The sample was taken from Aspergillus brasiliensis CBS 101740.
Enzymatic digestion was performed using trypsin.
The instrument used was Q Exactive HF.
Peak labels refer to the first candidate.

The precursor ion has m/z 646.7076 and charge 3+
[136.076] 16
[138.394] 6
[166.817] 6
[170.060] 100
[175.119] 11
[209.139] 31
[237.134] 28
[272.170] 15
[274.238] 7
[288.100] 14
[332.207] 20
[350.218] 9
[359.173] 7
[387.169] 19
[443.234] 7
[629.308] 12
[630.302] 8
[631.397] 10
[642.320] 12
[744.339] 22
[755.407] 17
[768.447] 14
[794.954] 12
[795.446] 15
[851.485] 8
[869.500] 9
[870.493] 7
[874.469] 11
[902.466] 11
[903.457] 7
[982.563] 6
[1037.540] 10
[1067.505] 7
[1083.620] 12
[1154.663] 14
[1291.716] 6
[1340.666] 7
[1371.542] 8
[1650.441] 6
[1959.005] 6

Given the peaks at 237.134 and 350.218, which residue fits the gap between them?
The spacing of 113.084 matches leucine or isoleucine (L/I), whose residue mass is 113.084.

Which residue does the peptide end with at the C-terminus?
Residue: arginine (R).

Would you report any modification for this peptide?
Nope.

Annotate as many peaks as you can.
{"y1": 175.119, "a2": 209.139, "b2": 237.134, "y2": 272.170, "b3-18": 332.207, "b3": 350.218, "y5": 631.397, "y6": 768.447, "y14^2": 794.954, "y15^2": 851.485, "y7": 869.500, "y9": 1083.620, "y10": 1154.663, "y11": 1291.716}

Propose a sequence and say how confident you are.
{"HVLPLSHATLTHFVIPR": 0.99}